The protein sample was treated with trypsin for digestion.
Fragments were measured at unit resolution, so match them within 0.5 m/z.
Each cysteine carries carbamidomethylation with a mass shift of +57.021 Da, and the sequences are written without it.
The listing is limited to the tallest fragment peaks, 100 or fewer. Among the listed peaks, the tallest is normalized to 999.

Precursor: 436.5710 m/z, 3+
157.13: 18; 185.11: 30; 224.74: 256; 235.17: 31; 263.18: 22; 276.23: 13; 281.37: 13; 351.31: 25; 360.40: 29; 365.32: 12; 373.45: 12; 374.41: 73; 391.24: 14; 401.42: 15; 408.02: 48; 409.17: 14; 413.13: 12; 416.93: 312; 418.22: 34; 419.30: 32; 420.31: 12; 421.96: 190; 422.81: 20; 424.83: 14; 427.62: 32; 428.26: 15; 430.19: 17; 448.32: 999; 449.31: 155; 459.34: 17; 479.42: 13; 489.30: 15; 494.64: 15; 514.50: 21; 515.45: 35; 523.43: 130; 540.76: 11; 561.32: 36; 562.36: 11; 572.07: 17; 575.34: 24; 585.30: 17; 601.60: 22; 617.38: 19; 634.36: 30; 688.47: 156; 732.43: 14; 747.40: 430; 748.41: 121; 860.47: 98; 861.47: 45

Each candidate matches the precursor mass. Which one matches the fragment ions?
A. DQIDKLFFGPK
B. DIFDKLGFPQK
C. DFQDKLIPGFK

The answer is C. Tally of matched b and y ions: 3 for A, 3 for B and 15 for C.

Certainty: 99%
Peak identities: 224.74 is y4++ | 235.17 is a2 | 263.18 is b2 | 351.31 is y3 | 374.41 is b6++ | 421.96 is b7-H2O++ | 448.32 is y4 | 449.31 is y4 M+1 | 514.50 is y9-H2O++ | 523.43 is y9++ | 561.32 is y5 | 562.36 is y5 M+1 | 634.36 is b5 | 747.40 is b6 | 748.41 is b6 M+1 | 860.47 is b7 | 861.47 is b7 M+1